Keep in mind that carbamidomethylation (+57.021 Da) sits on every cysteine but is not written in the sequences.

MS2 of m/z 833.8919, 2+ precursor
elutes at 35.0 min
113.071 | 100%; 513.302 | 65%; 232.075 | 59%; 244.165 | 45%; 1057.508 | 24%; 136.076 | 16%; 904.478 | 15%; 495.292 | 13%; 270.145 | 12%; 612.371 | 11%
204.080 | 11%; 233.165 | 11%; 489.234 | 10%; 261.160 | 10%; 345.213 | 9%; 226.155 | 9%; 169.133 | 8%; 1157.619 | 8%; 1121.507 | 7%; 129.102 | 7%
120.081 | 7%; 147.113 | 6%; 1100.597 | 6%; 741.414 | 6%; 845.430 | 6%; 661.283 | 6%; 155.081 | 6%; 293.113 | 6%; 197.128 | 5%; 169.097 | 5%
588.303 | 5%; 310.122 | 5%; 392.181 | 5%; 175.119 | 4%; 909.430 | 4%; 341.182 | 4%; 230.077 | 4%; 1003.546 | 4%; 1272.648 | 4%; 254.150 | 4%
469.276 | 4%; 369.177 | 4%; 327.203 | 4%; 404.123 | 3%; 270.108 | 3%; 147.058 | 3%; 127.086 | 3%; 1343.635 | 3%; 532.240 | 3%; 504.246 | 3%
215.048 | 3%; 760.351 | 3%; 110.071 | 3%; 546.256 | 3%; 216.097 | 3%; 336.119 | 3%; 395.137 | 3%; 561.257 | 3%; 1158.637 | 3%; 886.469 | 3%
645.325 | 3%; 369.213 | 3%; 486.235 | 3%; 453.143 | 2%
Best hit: [Carbamyl]-GMYDGPVYEVPATPK
Match probability: 99%
Modifications: carbamylation on the N-terminus
Mass error: -1.0 ppm
Bonds covered: 12 of 14
Source protein: Dihydropyrimidinase-related protein 1 (CRMP1, Q14194)
Location: 497-511
Organism: Homo sapiens
Neutral mass: 1665.769 Da
Labelled peaks:
147.113	y1
244.165	y2
345.213	y3
513.302	y5
612.371	y6
741.414	y7
904.478	y8
1003.546	y9
1100.597	y10
1157.619	y11
1272.648	y12
232.075	b2
395.137	b3
129.102	y1-H2O
226.155	y2-H2O
327.203	y3-H2O
495.292	y5-H2O
886.469	y8-H2O
204.080	a2
127.086	GP-CO internal
155.081	GP internal
169.097	PA internal
169.133	PV-CO internal
197.128	PV internal
254.150	GPV internal
270.108	DGP internal
270.145	PAT internal
293.113	YE internal
336.119	YDG internal
369.177	DGPV internal
369.213	VPAT internal
392.181	VYE internal
489.234	PVYE internal
588.303	PVYEV internal
136.076	imm(Y)

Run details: Species sampled: Homo sapiens. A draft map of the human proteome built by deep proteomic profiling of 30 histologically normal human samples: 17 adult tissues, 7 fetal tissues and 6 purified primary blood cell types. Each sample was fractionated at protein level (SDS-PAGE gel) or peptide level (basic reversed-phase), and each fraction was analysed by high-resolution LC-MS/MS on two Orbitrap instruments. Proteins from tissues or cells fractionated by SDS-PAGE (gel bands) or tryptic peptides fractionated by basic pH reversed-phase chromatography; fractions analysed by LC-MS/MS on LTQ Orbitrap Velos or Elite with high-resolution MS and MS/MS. The digestion used trypsin. These are HCD spectra.